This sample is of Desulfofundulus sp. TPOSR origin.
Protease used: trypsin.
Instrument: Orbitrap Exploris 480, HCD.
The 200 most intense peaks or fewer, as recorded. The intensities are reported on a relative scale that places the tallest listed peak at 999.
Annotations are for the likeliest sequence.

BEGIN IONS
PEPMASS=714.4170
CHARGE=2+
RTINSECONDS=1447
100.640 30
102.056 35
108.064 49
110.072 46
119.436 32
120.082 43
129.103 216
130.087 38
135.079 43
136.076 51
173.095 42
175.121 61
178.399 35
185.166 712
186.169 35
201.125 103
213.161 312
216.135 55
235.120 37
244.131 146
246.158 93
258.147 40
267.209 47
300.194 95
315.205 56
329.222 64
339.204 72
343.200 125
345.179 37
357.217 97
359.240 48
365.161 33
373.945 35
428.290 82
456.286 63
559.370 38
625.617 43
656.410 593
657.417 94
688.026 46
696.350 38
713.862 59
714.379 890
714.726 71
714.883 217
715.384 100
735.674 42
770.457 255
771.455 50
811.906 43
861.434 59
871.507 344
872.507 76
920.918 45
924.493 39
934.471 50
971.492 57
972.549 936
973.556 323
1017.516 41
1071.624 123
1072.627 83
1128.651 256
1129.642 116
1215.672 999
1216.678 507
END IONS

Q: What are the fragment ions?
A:
| m/z | ion |
|---|---|
| 175.12 | y1 |
| 185.17 | a2 |
| 186.17 | a2 iso1 |
| 201.13 | int IS |
| 213.16 | b2 |
| 244.13 | int SGV |
| 246.16 | y2 |
| 258.15 | int ISG |
| 300.19 | b3 |
| 329.22 | a4 |
| 339.20 | b4-H2O |
| 345.18 | int SGVT |
| 357.22 | b4 |
| 359.24 | y3 |
| 428.29 | a5 |
| 456.29 | b5 |
| 559.37 | y5 |
| 656.41 | y6 |
| 657.42 | y6 iso1 |
| 770.46 | y7 |
| 771.46 | y7 iso1 |
| 871.51 | y8 |
| 872.51 | y8 iso1 |
| 972.55 | y9 |
| 973.56 | y9 iso1 |
| 1071.62 | y10 |
| 1072.63 | y10 iso1 |
| 1128.65 | y11 |
| 1215.67 | y12 |
| 1216.68 | y12 iso1 |

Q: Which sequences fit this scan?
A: VISGVTTNPSLIAR
Probability correct: 99%

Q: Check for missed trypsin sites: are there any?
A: No missed cleavages.

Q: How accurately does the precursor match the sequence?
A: The theoretical value, m/z 714.4145, yields a relative error of +3.5 ppm.

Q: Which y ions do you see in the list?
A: y1, y2, y3, y5, y6, y7, y8, y9, y10, y11 and y12.